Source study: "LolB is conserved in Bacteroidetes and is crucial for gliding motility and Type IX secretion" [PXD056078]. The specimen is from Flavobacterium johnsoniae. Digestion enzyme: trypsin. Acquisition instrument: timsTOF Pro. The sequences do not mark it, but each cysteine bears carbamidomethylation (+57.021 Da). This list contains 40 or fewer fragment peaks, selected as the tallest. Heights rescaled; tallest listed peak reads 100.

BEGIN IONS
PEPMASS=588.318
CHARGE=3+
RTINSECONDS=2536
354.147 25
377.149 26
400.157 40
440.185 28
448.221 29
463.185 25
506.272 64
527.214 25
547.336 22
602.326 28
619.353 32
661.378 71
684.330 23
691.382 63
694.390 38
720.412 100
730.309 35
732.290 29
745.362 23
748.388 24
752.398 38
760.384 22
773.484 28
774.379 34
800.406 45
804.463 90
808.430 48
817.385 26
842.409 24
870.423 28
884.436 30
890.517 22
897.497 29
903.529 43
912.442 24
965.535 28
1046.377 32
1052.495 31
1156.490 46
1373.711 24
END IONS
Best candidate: FGEEGNLIVIGFKDPK
Posterior probability: 90%
Theoretical neutral mass: 1761.9301 Da | Intensity explained: 29% | Cleavages seen: 6 of 15 | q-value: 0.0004 | Observed mass: 1761.932 Da | Residues whose order the peaks leave open: G2-E4, G5-I8, G11-D14, P15-K16
Assigned peaks: 448.221 (internal GFKD); 463.185 (b4); 691.382 (y6); 730.309 (b7-NH3); 760.384 (b14(2+)); 800.406 (b15-NH3(2+)); 804.463 (y7); 808.430 (y15(2+)); 842.409 (b8-H2O); 903.529 (y8)